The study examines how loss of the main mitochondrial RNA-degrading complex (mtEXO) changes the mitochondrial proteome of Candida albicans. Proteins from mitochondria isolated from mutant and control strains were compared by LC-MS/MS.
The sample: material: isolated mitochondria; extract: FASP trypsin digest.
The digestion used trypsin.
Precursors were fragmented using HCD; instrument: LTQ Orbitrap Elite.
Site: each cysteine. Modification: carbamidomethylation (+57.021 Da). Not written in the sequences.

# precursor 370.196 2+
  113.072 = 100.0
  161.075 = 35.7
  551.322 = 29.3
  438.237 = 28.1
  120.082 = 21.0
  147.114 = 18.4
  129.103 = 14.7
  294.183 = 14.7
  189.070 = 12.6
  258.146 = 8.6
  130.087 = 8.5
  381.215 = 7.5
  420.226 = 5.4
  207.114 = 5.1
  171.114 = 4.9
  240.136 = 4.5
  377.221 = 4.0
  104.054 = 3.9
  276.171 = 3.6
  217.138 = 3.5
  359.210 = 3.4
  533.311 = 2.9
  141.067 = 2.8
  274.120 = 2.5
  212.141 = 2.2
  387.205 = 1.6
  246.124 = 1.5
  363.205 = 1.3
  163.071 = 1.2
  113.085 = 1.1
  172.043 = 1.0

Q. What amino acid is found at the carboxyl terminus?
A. K = lysine.

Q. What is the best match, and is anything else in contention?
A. {"GMLGSFK": "near certain"}

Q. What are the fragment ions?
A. M immonium at 104.054 | F immonium at 120.082 | y1-H2O at 129.103 | y1-NH3 at 130.087 | y1 at 147.114 | a2 at 161.075 | internal-LG at 171.114 | b2 at 189.070 | internal-LGS-H2O at 240.136 | internal-LGS at 258.146 | y2-H2O at 276.171 | y2 at 294.183 | y3-H2O at 363.205 | y3 at 381.215 | y4-H2O at 420.226 | y4 at 438.237 | y5-H2O at 533.311 | y5 at 551.322

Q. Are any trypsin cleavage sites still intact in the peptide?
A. No.

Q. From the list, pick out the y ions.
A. y1, y2, y3, y4 and y5.

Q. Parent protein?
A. Mitochondrial thiamine pyrophosphate carrier 1 (MIR1, Q5AP79), residues 55 to 61.

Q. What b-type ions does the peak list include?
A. b2.